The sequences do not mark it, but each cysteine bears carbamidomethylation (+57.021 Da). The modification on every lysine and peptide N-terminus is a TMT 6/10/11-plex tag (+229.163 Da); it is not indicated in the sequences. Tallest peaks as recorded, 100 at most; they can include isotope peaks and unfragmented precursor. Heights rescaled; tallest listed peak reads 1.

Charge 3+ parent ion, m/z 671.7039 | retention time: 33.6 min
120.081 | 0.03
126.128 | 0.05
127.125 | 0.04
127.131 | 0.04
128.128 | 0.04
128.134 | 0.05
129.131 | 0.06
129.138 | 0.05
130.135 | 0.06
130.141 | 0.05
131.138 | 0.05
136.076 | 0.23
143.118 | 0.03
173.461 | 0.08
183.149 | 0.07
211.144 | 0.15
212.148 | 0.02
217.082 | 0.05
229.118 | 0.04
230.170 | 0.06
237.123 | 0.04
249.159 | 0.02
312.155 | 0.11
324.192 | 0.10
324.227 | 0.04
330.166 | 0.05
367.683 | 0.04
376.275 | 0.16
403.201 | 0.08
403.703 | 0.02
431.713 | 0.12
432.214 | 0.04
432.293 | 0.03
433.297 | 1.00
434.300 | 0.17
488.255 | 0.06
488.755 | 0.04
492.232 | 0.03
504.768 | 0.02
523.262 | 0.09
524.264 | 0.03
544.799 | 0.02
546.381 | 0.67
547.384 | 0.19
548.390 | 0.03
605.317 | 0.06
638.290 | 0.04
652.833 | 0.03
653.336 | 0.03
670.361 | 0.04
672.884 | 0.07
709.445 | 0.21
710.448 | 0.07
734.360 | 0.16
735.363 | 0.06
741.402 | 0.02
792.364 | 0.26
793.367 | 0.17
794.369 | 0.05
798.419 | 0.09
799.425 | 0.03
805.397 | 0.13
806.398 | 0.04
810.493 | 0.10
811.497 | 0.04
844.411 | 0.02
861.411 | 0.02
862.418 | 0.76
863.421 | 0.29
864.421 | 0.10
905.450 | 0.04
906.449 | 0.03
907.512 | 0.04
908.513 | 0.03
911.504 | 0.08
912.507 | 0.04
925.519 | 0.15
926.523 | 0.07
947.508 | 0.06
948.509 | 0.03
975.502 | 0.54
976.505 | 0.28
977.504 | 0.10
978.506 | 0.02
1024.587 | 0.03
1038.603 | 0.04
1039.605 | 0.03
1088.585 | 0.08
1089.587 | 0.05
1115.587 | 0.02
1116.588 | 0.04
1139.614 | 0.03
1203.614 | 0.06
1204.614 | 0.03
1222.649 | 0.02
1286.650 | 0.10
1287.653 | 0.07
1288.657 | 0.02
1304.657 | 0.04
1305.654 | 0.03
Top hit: DM[+15.9949]LEAGILDTYLGK
ID confidence: 99%
Runners-up: none
PTMs: oxidation on M2
Elemental formula: C84[13C]8H151N17[15N]2O28S
Theoretical neutral mass: 2012.0906 Da
Backbone bonds with an ion: 12 of 13
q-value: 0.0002
Measured neutral mass: 2012.090 Da
Marked peaks: y1 (376.275), y2 (433.297), y3 (546.381), y4 (709.445), y5 (810.493), y6 (925.519), y7 (1038.603), b2 (492.232), b3 (605.317), b4 (734.360), b5 (805.397), b6 (862.418), b7 (975.502), b8 (1088.585), b9 (1203.614), b10 (1304.657), y6-H2O (907.512), b4-CH4SO (670.361), b5-CH4SO (741.402), b6-CH4SO (798.419), b6-H2O (844.411), b7-CH4SO (911.504), b8-CH4SO (1024.587), b9-CH4SO (1139.614), b10-H2O (1286.650), a7 (947.508), DT internal (217.082), LD internal (229.118), LDT-H2O internal (312.155), LDT internal (330.166), imm(Y) (136.076), whole tag (230.170), reporter ion (126.128), reporter ion (127.125), reporter ion (127.131), reporter ion (128.128), reporter ion (128.134), reporter ion (129.131), reporter ion (129.138), reporter ion (130.135), reporter ion (130.141), reporter ion (131.138), y2 13C (434.300), y3 13C (547.384), y3 13C2 (548.390), y4 13C (710.448), b4 13C (735.363), b6-CH4SO 13C (799.425), b5 13C (806.398), y5 13C (811.497), b6 13C (863.421), b6 13C2 (864.421), y6-H2O 13C (908.513), b7-CH4SO 13C (912.507), y6 13C (926.523), a7 13C (948.509), b7 13C (976.505), b7 13C2 (977.504), b7 13C3 (978.506), y7 13C (1039.605), b8 13C (1089.587), b9 13C (1204.614), b10-H2O 13C (1287.653), b10-H2O 13C2 (1288.657), b10 13C (1305.654)

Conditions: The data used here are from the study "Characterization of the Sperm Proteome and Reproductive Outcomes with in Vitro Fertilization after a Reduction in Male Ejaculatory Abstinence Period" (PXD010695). Sample from Homo sapiens. Sample details: material: sperm from semen; clinical group: normal. Proteins were proteolysed with trypsin. Spectra were acquired by HCD fragmentation; the instrument was Orbitrap Fusion.